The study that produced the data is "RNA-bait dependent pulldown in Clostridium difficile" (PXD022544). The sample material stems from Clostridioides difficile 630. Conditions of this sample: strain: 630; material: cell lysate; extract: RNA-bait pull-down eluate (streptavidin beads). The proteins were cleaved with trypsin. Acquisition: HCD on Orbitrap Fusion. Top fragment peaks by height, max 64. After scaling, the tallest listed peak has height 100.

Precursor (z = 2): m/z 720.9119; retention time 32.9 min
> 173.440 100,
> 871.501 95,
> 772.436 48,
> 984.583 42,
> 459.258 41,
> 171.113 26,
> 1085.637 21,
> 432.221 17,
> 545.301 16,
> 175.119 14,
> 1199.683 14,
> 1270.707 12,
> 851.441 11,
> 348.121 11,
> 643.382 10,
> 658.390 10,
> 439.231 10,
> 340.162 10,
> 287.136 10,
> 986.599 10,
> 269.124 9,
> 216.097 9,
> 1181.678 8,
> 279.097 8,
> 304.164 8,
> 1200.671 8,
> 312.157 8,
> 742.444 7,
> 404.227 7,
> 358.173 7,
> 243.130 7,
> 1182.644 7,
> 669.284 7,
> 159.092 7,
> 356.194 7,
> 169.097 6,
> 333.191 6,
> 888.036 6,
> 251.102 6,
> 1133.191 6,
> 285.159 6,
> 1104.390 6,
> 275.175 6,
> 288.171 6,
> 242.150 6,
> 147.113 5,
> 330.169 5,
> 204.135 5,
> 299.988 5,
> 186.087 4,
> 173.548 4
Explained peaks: 175.119: y1 +R; 304.164: y2 +E; 432.221: y3 +Q; 545.301: y4 +I; 658.390: y5 +L; 772.436: y6 +N; 871.501: y7 +V; 984.583: y8 +I; 1085.637: y9 +T; 1199.683: y10 +N; 1270.707: y11 +A; 171.113: b2 +VA; 242.150: b3 +A; 356.194: b4 +N; 287.136: y2-NH3; 1181.678: y10-H2O; 1182.644: y10-NH3; 439.231: b5-H2O; 186.087: internal AN; 216.097: internal NT; 358.173: internal AANT
Interpretation: VAANTIVNLIQER
Assignment confidence: high
Theoretical neutral mass: 1439.8096 Da; Precursor mass error: -0.3 ppm; Matched intensity: 54%; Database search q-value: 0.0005; From protein: Transcriptional regulator, LacI family (scrR, Q187B3); Protein positions: 294-306; Observed mass: 1439.809 Da; Residues the ladder does not order: V1-A2